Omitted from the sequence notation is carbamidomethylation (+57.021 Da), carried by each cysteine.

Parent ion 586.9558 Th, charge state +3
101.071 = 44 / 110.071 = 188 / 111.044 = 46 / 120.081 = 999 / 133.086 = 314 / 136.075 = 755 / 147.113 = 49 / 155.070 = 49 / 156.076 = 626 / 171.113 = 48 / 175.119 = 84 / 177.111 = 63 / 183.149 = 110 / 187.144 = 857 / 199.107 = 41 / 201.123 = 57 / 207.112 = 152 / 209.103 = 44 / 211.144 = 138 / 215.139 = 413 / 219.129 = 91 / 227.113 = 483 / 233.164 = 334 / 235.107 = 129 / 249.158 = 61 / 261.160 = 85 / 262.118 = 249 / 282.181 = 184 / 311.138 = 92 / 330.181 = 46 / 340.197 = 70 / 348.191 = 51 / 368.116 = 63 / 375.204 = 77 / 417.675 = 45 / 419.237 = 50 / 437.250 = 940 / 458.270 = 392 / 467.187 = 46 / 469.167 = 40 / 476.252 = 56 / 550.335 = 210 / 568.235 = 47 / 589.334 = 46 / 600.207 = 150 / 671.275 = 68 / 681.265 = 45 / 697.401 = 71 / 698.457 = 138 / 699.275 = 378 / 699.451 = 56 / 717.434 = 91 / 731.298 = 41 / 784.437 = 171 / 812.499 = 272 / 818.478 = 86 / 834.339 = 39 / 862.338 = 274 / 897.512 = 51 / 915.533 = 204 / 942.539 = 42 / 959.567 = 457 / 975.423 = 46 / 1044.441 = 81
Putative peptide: MTHDDVYLSFLPLAH
Estimated probability: 99%
Mods: none; Chemical formula: C81H119N19O23S; Calculated monoisotopic mass: 1757.8447 Da; Precursor error: +0.5 ppm; Intensity explained: 61%; Bond coverage: 10 of 14; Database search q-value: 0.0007; Neutral mass: 1757.846 Da; Cleavage: one end was not made by the enzyme; Order not fixed by the main ion series: M1-D5
What each peak is: 120.081 (immonium F), 437.250 (y4), 136.075 (immonium Y), 156.076 (y1), 227.113 (y2), 699.275 (b6), 233.164 (int(FL-CO)), 862.338 (b7), 550.335 (y5), 110.071 (immonium H), 282.181 (int(PLA)), 784.437 (y7), 207.112 (int(SF-CO)), 600.207 (b5), 211.144 (int(LP)), 235.107 (int(SF)), 183.149 (int(LP-CO)), 219.129 (y4²⁺), 261.160 (int(FL)), 1044.441 (b9-H2O), 697.401 (y6), 340.197 (y3), 201.123 (int(LS)), 348.191 (int(LSF)), 897.512 (y8), 419.237 (y4-H2O), 975.423 (b8), 467.187 (int(HDDV)), 330.181 (int(LSF-H2O)), 681.265 (b6-H2O), 209.103 (y2-H2O), 469.167 (int(THDD)), 834.339 (a7)

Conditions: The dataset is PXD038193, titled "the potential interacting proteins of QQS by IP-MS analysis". Organism: Arabidopsis thaliana. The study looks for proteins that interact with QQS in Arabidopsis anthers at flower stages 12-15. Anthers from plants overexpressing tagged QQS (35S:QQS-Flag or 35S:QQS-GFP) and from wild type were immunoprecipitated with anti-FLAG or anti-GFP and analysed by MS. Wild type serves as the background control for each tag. The proteins underwent trypsin digestion. The spectra come from LTQ, and fragmentation was by HCD.